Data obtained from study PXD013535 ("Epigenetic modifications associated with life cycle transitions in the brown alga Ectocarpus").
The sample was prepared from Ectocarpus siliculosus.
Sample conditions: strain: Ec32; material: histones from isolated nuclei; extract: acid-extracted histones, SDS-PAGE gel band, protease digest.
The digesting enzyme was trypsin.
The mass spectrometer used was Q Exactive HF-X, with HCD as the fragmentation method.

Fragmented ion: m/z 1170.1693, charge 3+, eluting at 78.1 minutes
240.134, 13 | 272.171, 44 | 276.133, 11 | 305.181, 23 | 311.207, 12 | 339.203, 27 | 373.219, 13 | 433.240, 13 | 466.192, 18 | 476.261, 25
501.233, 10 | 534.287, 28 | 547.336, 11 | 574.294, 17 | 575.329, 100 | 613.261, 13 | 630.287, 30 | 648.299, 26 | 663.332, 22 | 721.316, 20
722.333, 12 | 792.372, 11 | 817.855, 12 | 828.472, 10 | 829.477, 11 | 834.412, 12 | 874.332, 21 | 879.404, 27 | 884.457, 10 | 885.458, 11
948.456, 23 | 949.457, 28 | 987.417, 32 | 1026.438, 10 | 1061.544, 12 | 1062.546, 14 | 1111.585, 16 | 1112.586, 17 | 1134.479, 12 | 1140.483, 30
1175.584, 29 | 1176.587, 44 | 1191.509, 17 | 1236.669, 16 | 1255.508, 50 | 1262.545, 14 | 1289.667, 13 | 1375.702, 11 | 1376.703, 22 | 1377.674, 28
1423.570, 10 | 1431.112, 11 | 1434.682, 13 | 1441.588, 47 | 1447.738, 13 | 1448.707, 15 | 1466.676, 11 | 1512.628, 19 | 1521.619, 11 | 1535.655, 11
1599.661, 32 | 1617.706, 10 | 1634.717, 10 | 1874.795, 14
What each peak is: y3 at 305.18, y4 at 433.24, y5 at 534.29, y6 at 663.33, y7 at 792.37, y8 at 879.40, y9 at 1026.44, y10 at 1140.48, y11 at 1255.51, y12 at 1441.59, y13 at 1512.63, y14 at 1599.66, y16 at 1874.80, y26^2 at 1431.11, b5 at 501.23, b6 at 648.30, b15 at 1521.62, b16 at 1634.72, y11-64 at 1191.51, y12-18 at 1423.57, y14-64 at 1535.66, b6-18 at 630.29
Best match: QVEGSFPGDC(+71.04)TTGGNIFQSAWDNM(+15.99)SEETQASK
Match confidence: 65%
Not ruled out: other, probability 35%